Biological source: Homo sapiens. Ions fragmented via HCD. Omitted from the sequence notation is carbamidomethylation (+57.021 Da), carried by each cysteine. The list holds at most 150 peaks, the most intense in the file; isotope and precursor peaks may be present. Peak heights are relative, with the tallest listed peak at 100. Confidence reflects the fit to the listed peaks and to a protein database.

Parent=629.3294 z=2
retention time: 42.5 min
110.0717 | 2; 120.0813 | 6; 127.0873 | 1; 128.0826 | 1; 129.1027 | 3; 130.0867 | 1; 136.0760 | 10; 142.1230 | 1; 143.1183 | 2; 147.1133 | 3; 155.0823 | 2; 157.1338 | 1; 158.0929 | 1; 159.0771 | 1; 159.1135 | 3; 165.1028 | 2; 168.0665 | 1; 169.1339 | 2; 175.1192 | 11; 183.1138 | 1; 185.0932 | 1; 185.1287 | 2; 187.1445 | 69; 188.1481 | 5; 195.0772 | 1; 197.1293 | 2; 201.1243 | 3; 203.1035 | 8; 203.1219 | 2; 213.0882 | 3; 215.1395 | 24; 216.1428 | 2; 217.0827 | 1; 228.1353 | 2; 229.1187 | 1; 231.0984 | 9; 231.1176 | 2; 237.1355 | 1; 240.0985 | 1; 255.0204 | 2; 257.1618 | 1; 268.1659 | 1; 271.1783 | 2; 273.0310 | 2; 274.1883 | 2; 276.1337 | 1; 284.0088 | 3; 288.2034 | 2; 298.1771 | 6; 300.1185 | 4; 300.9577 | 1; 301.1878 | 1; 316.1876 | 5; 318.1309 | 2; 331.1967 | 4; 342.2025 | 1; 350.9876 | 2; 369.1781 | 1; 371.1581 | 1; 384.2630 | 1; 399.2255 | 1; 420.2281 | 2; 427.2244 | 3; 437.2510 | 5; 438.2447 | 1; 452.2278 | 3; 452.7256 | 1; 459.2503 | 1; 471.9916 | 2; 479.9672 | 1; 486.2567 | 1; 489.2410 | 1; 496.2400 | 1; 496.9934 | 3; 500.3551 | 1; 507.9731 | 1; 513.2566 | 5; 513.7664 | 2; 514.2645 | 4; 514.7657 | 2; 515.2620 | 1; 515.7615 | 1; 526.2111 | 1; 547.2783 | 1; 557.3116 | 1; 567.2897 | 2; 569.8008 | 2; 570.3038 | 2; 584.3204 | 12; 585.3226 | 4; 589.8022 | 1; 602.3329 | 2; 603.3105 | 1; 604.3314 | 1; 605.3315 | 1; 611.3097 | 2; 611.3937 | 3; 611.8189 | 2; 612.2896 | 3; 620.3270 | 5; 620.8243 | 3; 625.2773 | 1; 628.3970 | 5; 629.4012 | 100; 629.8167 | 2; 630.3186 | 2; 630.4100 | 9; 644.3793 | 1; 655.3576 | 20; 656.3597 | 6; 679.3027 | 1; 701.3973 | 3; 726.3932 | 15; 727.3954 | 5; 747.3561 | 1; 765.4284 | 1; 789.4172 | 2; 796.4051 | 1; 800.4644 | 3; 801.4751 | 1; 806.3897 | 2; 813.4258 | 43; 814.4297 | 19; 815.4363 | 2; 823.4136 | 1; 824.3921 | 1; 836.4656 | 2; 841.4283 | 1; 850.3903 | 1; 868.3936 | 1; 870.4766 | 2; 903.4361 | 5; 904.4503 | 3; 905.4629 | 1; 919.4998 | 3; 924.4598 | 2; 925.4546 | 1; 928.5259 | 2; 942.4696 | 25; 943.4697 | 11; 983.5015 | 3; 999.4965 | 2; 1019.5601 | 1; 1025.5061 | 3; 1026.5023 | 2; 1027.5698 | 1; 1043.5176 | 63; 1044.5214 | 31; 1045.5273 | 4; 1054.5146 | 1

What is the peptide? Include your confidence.
TLTESAAFYVR
Chance of being right: 99%

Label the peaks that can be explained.
- 187.1445: a2
- 1043.5176: y9
- 813.4258: y7
- 1044.5214: y9 M+1
- 942.4696: y8
- 215.1395: b2
- 655.3576: y5
- 814.4297: y7 M+1
- 726.3932: y6
- 584.3204: y4
- 943.4697: y8 M+1
- 175.1192: y1
- 136.0760: Y immonium
- 231.0984: int TE
- 203.1035: int TE-28
- 120.0813: F immonium
- 298.1771: b3-18
- 656.3597: y5 M+1
- 316.1876: b3
- 727.3954: y6 M+1
- 437.2510: y3
- 620.3270: precursor-18^2+
- 513.2566: y9-18^2+
- 188.1481: a2 M+1
- 1045.5273: y9 M+2
- 300.1185: int TES-18
- 585.3226: y4 M+1
- 620.8243: precursor-18^2+ M+1
- 213.0882: int TE-18
- 1025.5061: y9-18
- 427.2244: b4-18
- 569.8008: y10-18^2+
- 420.2281: y3-17
- 815.4363: y7 M+2
- 274.1883: y2
- 924.4598: y8-18
- 1026.5023: y9-18 M+1
- 318.1309: int TES
- 197.1293: b2-18
- 567.2897: y4-17
- 216.1428: b2 M+1
- 570.3038: y10-18^2+ M+1
- 158.0929: y1-17
- 257.1618: y2-17
- 796.4051: y7-17
- 159.0771: int SA
- 217.0827: int ES